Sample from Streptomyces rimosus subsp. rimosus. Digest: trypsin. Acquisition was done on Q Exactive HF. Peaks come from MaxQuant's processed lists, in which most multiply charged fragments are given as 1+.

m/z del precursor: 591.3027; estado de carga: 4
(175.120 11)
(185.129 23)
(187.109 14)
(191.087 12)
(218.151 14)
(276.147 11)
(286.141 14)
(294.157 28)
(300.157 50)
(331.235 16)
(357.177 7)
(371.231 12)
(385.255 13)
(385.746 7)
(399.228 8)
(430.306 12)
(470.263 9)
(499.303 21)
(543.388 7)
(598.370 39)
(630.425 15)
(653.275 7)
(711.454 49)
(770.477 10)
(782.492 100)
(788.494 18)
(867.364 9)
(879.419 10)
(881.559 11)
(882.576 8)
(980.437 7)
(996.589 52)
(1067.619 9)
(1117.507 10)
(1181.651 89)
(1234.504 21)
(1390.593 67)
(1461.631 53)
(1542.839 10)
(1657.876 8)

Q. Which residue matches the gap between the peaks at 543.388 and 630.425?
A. gap=87.037; residue=serine (S); residue mass=87.032

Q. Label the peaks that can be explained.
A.
mz,ion
218.15,y2
331.24,y3
430.31,y4
543.39,y5
630.43,y6
788.49,y8
294.16,b3
867.36,b8
980.44,b9
1117.51,b10
1390.59,b13
1461.63,b14
770.48,y8-H2O
385.75,y8-H2O(2+)
276.15,b3-H2O
300.16,internal DAL
357.18,internal DALG

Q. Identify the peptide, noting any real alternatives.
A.
1. GVHVEDDDLHGTDALGTSLVLAK (0.99)

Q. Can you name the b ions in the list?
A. b3, b8, b9, b10, b13 and b14.

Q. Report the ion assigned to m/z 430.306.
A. The peak at m/z 430.306 is the ion y4, which here means the last 4 residues (VLAK), charge 1+.

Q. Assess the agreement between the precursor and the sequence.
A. Compared with the calculated m/z (591.3026), the error amounts to +0.2 ppm.

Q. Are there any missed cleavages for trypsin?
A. Missed sites: 0.